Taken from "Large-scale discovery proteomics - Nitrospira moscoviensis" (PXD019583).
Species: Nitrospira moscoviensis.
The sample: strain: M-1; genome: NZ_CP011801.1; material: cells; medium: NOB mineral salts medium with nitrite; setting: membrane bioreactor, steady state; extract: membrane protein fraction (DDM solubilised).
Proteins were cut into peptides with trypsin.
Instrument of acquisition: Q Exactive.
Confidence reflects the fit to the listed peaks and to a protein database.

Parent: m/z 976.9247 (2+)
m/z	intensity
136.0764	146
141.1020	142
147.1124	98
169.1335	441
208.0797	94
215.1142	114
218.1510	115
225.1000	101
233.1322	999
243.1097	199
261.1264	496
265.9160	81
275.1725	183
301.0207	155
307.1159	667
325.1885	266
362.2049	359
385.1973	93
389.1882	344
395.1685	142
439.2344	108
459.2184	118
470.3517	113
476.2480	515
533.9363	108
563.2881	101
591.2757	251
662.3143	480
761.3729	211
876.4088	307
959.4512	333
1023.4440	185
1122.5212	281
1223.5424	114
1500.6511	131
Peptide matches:
#1 M[Oxidation]IQNYTYM[Oxidation]DVADNSGAK | 0.99
PTMs: oxidation on M1 and oxidation on M8 | Monoisotopic mass: 1951.8292 Da | Error: +2.9 ppm | Share of listed intensity explained: 65% | Backbone bonds with an ion: 11 of 16 | Protein match: Large ribosomal subunit protein uL14 (rplN, A0A0K2G9V3) | Position in protein: 1-17 | Precursor neutral mass: 1951.835 Da
What each peak is:
136.0764 → imm Y
147.1124 → y_1
215.1142 → QN-CO internal
218.1510 → y_2
233.1322 → a_2
243.1097 → QN internal
261.1264 → b_2
275.1725 → y_3
325.1885 → b_3-CH4SO
362.2049 → y_4
389.1882 → b_3
439.2344 → b_4-CH4SO
459.2184 → y_5-NH3
476.2480 → y_5
591.2757 → y_6
662.3143 → y_7
876.4088 → y_9
959.4512 → y_10-CH4SO
1023.4440 → y_10